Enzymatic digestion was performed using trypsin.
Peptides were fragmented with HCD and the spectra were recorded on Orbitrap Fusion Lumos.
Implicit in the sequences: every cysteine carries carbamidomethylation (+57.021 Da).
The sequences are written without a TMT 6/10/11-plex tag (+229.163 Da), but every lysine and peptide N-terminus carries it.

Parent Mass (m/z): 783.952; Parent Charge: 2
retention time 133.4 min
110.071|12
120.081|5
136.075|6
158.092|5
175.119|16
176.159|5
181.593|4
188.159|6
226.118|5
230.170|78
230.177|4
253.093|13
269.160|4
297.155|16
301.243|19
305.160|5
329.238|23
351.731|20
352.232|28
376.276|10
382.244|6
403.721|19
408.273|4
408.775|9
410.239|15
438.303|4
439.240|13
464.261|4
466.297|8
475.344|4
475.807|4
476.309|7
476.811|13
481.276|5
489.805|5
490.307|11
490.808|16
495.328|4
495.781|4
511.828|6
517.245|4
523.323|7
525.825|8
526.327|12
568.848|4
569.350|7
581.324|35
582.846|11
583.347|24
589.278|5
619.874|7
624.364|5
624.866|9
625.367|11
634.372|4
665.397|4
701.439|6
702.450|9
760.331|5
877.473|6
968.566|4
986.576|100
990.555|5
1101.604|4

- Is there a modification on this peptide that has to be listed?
  Nope.

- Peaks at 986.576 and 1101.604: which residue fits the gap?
  The separation is 115.028, consistent with aspartate (D) at residue mass 115.027.

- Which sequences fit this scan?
  VHDPAGALLAAFR
How sure: 0.99

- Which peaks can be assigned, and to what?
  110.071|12 immonium H
120.081|5 immonium F
136.075|6 ?
158.092|5 y1-NH3
175.119|16 y1
176.159|5 ?
181.593|4 ?
188.159|6 ?
226.118|5 int(PAG)
230.170|78 intact tag
230.177|4 ?
253.093|13 ?
269.160|4 ?
297.155|16 int(PAGA)
301.243|19 a1
305.160|5 y2-NH3
329.238|23 b1
351.731|20 ?
352.232|28 ?
376.276|10 ?
382.244|6 ?
403.721|19 b6++
408.273|4 ?
408.775|9 ?
410.239|15 int(PAGAL)
438.303|4 a2
439.240|13 b7++
464.261|4 y4
466.297|8 b2
475.344|4 ?
475.807|4 ?
476.309|7 ?
476.811|13 ?
481.276|5 ?
489.805|5 ?
490.307|11 ?
490.808|16 ?
495.328|4 ?
495.781|4 b8++
511.828|6 ?
517.245|4 ?
523.323|7 int(PAGALL)
525.825|8 ?
526.327|12 ?
568.848|4 ?
569.350|7 ?
581.324|35 b3
582.846|11 ?
583.347|24 ?
589.278|5 ?
619.874|7 ?
624.364|5 ?
624.866|9 ?
625.367|11 ?
634.372|4 ?
665.397|4 ?
701.439|6 ?
702.450|9 ?
760.331|5 ?
877.473|6 b7
968.566|4 ?
986.576|100 y10
990.555|5 b8
1101.604|4 y11